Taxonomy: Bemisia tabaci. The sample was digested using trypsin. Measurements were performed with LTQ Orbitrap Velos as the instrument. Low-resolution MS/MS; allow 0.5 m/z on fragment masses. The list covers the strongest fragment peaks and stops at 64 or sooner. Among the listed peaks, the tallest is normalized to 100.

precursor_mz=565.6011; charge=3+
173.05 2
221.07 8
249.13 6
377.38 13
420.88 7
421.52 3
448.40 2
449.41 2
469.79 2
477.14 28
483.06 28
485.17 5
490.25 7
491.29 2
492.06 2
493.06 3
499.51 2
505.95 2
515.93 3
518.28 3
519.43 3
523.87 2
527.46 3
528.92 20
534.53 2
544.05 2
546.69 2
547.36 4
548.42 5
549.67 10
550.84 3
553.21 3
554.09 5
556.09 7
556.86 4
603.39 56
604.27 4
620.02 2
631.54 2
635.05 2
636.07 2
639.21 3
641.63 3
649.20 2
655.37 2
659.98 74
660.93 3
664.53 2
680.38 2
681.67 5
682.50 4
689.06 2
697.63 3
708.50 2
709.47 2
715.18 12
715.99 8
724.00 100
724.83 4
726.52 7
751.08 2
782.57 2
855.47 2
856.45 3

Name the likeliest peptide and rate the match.
C[+45.9877]VQLC[+45.9877]SEPLNNVKR (very high, 99%)

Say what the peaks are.
724.00 → y12 2+
659.98 → y11 2+
603.39 → y10 2+
483.06 → y12 3+
528.92 → y9 2+
377.38 → b3
715.18 → y12-H2O 2+
490.25 → b4
420.88 → y7 2+
249.13 → b2
639.21 → b5
491.29 → b4 13C

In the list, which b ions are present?
b2, b3, b4 and b5.

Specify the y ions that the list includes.
y7, y9, y10, y11 and y12.

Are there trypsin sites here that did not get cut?
1; cleavage was missed after K13.

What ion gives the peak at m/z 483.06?
The signal at m/z 483.06 corresponds to y12 3+, namely the last 12 residues (QLCSEPLNNVKR), charge 3+.